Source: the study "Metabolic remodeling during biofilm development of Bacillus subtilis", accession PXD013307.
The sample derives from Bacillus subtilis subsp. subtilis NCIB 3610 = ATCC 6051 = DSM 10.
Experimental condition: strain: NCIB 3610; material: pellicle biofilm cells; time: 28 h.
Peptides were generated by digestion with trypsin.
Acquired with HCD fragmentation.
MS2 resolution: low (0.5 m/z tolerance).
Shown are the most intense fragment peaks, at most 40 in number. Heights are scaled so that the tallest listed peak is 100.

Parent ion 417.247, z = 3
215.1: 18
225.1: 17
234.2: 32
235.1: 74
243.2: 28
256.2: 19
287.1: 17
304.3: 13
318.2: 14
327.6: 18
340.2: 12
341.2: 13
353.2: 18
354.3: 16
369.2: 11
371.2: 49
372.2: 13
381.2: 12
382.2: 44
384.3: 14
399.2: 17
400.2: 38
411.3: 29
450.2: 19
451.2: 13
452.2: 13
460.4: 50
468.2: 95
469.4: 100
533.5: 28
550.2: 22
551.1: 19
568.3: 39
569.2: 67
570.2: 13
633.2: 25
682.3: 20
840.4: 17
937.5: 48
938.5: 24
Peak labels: {"y9+++": 327.6, "b3+": 341.2, "b7-H2O++": 381.2, "a4+": 384.3, "y5+ or b5+": 568.3, "y10++": 569.2, "y6+ or b6+": 682.3}
Match: IRAARNPQAPR, good
PTMs: none | Calculated monoisotopic mass: 1248.7163 Da | Source protein: urocanate hydratase (SC09_Contig28orf00076, A0A0D1JC35) | Taxon: Bacillus subtilis